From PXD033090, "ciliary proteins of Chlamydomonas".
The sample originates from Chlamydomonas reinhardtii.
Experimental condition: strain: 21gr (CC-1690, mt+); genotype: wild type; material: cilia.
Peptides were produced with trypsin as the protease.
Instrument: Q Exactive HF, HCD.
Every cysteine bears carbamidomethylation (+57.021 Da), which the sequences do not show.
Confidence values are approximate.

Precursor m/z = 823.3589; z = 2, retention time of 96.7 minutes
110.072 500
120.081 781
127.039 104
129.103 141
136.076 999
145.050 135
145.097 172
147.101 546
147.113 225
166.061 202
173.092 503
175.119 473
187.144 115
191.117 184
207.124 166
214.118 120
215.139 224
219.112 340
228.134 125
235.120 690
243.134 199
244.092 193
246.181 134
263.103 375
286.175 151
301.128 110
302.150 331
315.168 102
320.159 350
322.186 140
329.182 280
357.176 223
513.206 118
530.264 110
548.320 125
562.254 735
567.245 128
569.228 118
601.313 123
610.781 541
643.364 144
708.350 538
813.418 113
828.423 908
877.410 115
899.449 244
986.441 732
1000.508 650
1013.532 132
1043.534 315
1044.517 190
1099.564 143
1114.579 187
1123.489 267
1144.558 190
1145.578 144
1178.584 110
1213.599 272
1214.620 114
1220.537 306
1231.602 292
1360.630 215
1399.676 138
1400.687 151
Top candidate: FDYPHYDCPLYR (confident)
Modified residues: only the fixed ones
Elemental formula: C77H100N18O21S
Theoretical neutral mass: 1644.7031 Da
Matched intensity: 33%
Species: Chlamydomonas reinhardtii
Residues the ladder does not order: F1-D2, Y6-D7, P9-Y11
Fragment ions:
  175.119 y1
  548.320 y4
  708.350 y5
  986.441 y7
  562.254 y8++
  610.781 y9++
  263.103 b2
  513.206 int DYPH
  110.072 H immonium
  120.081 F immonium
  136.076 Y immonium
Apparently also in the isolation window: TALESTGDVEAHLFR/2 at m/z 823.42, with b2 173.092, b3 286.175, y2 322.186, y5 643.364, y9 1043.534, y11 1231.602